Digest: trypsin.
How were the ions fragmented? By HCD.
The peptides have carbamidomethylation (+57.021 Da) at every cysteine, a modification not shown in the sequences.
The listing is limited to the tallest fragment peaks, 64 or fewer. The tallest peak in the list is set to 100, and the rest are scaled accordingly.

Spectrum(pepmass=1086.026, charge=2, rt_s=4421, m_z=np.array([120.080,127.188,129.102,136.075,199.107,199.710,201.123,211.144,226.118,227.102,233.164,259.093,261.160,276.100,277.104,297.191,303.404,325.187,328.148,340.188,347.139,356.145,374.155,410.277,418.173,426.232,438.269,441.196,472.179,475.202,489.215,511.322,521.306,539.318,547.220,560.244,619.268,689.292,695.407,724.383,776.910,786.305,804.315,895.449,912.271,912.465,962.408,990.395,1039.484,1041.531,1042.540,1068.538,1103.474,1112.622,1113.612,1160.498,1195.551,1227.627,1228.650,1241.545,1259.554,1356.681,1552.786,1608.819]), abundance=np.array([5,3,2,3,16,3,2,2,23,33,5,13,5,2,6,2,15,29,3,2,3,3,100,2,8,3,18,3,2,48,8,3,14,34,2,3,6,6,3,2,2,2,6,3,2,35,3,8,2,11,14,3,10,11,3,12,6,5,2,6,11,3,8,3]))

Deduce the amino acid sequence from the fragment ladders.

The precursor, m/z 1086.026 with charge state 2+, has neutral mass 2170.037 Da.

y ions read from the C-terminal end; the starting point is water plus a proton (19.018):
y2 277.104: +258.086 = tentatively E + E
y3 374.155: +97.051 = P
y4 475.202: +101.047 = T
y(n) 912.465: +437.263 = a stretch of undetermined residues
y(n) 1068.538: +156.073 = possibly G + V (order not shown)
Last y ion to MH+: 1102.51 = a stretch of undetermined residues

b series, N-terminal residue first, counted from a proton (1.007):
b(n) 418.173: +417.166 = a stretch of undetermined residues
b(n) 489.215: +71.042 = A
b(n) 560.244: +71.029 = A
b(n) 689.292: +129.048 = E
b(n) 804.315: +115.023 = D
b(n) 990.395: +186.080 = W
b(n) 1103.474: +113.079 = L/I
b(n) 1160.498: +57.024 = G
b(n) 1259.554: +99.056 = V

The steps fix [417.166 Da]AAEDWLGV[437.263 Da]TP[258.086 Da], where a mass stands for residues that they leave open. Mass does not tell L from I, so L stands for either.

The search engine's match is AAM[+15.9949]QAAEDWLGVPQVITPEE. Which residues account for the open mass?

AAM[+15.9949]Q weighs 417.168, for the gap of 417.166.
PQVI weighs 437.264, for the gap of 437.263.
EE weighs 258.085, for the gap of 258.086.
The whole peptide comes to 2170.025 Da, against 2170.037 measured.

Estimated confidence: 0.99
Ion assignments: 199.107 (int. TP) | 226.118 (b3-CH4SO) | 227.102 (int. PE) | 259.093 (y2-H2O) | 276.100 (int. M[+15.9949]Q) | 277.104 (y2) | 325.187 (int. VPQ) | 328.148 (int. TPE) | 347.139 (int. AM[+15.9949]Q) | 356.145 (y3-H2O) | 374.155 (y3) | 418.173 (b4) | 438.269 (int. PQVI) | 472.179 (b5-NH3) | 475.202 (y4) | 489.215 (b5) | 539.318 (int. PQVIT) | 560.244 (b6) | 689.292 (b7) | 786.305 (b8-H2O) | 804.315 (b8) | 895.449 (y8-NH3) | 912.465 (y8) | 990.395 (b9) | 1039.484 (b10-CH4SO) | 1068.538 (y10) | 1103.474 (b10) | 1160.498 (b11) | 1241.545 (b12-H2O) | 1259.554 (b12)